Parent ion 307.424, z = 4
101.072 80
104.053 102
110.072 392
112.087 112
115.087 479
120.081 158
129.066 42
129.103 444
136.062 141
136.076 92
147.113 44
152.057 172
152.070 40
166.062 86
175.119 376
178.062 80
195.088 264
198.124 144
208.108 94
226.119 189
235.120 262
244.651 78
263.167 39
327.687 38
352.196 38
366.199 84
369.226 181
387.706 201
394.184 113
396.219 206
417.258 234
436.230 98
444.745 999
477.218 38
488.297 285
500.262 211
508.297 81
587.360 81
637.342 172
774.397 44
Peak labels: 101.072 immonium Q | 110.072 immonium H | 112.087 immonium R-NH3 | 175.119 y1+ | 198.124 int(PQ-CO) | 226.119 int(PQ) | 235.120 int(PH) | 263.167 y4++ | 327.687 y5++ | 352.196 y3-NH3+ | 369.226 y3+ | 387.706 y6-NH3++ | 396.219 y6++ | 436.230 y7-NH3++ | 444.745 y7++ | 500.262 y8-NH3++ | 508.297 y4-NH3+ | 637.342 y5-NH3+ | 774.397 y6-NH3+
Suggested sequence: LPQPHERPPR - confident, 99%
Molecular formula: C54H87N19O14
Monoisotopic mass: 1225.6680 Da
Bond coverage: 6 of 9
Taxon: Neurospora crassa
Observed mass: 1225.667 Da
Order taken from the database: L1-Q3

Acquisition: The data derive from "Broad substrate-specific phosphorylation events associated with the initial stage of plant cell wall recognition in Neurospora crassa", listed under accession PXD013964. Organism: Neurospora crassa. Conditions of this sample: strain: FGSC 2489; genotype: wild type; medium: Vogel's salts, pre-grown on 2% sucrose; treatment: cellobiose; dose: 0.5%; time: 2 minute. Digest: trypsin. The instrument used was Q Exactive.